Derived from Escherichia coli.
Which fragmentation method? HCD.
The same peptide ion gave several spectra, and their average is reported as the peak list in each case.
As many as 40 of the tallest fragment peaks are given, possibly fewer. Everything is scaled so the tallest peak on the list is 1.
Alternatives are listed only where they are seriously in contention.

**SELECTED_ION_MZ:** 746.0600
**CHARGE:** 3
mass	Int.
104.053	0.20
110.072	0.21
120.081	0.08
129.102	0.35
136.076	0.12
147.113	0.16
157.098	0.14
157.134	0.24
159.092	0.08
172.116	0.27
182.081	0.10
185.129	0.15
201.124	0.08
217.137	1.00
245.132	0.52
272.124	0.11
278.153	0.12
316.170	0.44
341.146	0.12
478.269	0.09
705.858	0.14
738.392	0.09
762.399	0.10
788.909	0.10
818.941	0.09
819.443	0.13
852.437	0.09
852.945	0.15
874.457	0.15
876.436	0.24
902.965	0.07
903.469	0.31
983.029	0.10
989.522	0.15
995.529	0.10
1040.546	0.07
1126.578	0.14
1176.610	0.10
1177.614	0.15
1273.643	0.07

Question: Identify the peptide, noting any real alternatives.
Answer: [Carbamyl]-LDSLQLLHFHLGSQMANIR, 99%

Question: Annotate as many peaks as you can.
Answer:
| m/z | ion |
|---|---|
| 876.44 | y8 |
| 989.52 | y9 |
| 1126.58 | y10 |
| 1273.64 | y11 |
| 705.86 | y12++ |
| 762.40 | y13++ |
| 818.94 | y14++ |
| 983.03 | y17++ |
| 1040.55 | y18++ |
| 157.10 | b1 |
| 272.12 | b2 |
| 874.46 | y15-NH3++ |
| 341.15 | b3-H2O |
| 129.10 | a1 |
| 104.05 | immonium M |
| 110.07 | immonium H |
| 120.08 | immonium F |
| 819.44 | y14++ 13C |

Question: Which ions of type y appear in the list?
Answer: y8, y9, y10, y11, y12, y13, y14, y17 and y18.

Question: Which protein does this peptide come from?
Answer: Biosynthetic arginine decarboxylase (speA, P21170), residues 263 to 281.